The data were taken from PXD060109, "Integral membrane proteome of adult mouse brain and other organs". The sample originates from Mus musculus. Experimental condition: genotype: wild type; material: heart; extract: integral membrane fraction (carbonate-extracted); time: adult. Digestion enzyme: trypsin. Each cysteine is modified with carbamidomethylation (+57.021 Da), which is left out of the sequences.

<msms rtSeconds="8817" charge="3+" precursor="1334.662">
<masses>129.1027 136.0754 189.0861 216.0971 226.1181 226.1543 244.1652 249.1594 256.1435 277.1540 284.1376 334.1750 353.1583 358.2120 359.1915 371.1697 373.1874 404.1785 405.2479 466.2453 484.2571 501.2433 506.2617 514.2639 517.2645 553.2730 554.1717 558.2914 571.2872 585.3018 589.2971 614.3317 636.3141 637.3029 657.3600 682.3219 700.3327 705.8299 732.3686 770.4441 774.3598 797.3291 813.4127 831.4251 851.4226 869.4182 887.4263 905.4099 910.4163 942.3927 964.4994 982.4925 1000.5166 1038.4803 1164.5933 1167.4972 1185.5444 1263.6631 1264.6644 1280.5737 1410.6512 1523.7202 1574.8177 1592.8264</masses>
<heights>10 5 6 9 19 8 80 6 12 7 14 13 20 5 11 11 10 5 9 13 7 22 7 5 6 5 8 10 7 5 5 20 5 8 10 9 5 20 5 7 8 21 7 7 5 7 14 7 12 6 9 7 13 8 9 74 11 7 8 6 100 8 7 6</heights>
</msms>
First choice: YLGVSSPFLAEVLSEPWSLSTSQIPQFQICMFDPK (0.99)
PTMs: only the fixed ones; Chemical formula: C185H277N41O54S2; Calculated mass: 4000.9631 Da; Matched intensity: 73%; Backbone bonds with an ion: 17 of 34; From protein: Carnitine O-palmitoyltransferase 1, muscle isoform (Cpt1b, Q924X2); Residues: 666-700; Precursor neutral mass: 4000.964 Da
Ion assignments:
| m/z | ion |
|---|---|
| 244.17 | y2 |
| 359.19 | y3 |
| 506.26 | y4 |
| 637.30 | y5 |
| 797.33 | y6 |
| 910.42 | y7 |
| 1038.48 | y8 |
| 1185.54 | y9 |
| 1410.65 | y11 |
| 705.83 | y11 2+ |
| 1523.72 | y12 |
| 277.15 | b2 |
| 334.18 | b3 |
| 851.42 | b8 |
| 964.50 | b9 |
| 1164.59 | b11 |
| 1263.66 | b12 |
| 1592.83 | b15 |
| 129.10 | y1-H2O |
| 226.15 | y2-H2O |
| 589.30 | b6-H2O |
| 1574.82 | b15-H2O |
| 249.16 | a2 |
| 189.09 | ST internal |
| 216.10 | SQ internal |
| 226.12 | PQ internal |
| 256.14 | PW-CO internal |
| 284.14 | PW internal |
| 353.16 | PWS-H2O internal |
| 358.21 | PFL internal |
| 371.17 | PWS internal |
| 373.19 | PQF internal |
| 404.18 | STSQ internal |
| 484.26 | PWSL internal |
| 501.24 | PQFQ internal |
| 554.17 | CMFD internal |
| 558.29 | PFLAE internal |
| 571.29 | PWSLS internal |
| 614.33 | PQFQI internal |
| 657.36 | PFLAEV internal |
| 774.36 | PQFQIC internal |
| 136.08 | imm. Y |
| 1264.66 | b12 iso1 |